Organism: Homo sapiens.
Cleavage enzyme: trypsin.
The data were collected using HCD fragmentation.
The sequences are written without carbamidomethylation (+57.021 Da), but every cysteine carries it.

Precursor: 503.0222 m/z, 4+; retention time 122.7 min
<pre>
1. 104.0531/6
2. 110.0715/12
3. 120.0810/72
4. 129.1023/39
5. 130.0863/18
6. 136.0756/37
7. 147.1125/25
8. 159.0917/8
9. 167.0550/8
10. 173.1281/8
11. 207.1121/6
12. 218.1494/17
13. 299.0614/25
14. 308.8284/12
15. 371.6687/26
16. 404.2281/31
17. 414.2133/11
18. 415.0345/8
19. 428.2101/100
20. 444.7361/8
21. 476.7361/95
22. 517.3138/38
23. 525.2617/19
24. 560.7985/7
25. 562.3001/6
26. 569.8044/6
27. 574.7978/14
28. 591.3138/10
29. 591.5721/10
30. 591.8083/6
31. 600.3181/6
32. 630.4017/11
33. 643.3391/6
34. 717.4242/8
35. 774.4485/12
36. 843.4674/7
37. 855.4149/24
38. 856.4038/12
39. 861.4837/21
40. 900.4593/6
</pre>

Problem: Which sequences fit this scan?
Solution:
#1 M(ox)SHVRDLPPVSGSIIWAK, probability 99%

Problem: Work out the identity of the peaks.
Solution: 104.0531 is Imm-M; 110.0715 is Imm-H; 129.1023 is y1-18; 130.0863 is y1-17; 147.1125 is y1; 159.0917 is Imm-W; 218.1494 is y2; 371.6687 is b6^2; 404.2281 is y3; 428.2101 is b7^2; 476.7361 is b8^2; 517.3138 is y4; 525.2617 is b9^2; 574.7978 is b10^2; 630.4017 is y5; 717.4242 is y6; 774.4485 is y7; 843.4674 is y8-18; 855.4149 is b7; 861.4837 is y8

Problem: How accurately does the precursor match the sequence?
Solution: Compared with the calculated m/z (503.0214), the error amounts to +1.6 ppm.

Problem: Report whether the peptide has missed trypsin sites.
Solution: The missed-cleavage count is 1, with no cut after R5.

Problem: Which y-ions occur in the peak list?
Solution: y1, y2, y3, y4, y5, y6, y7 and y8.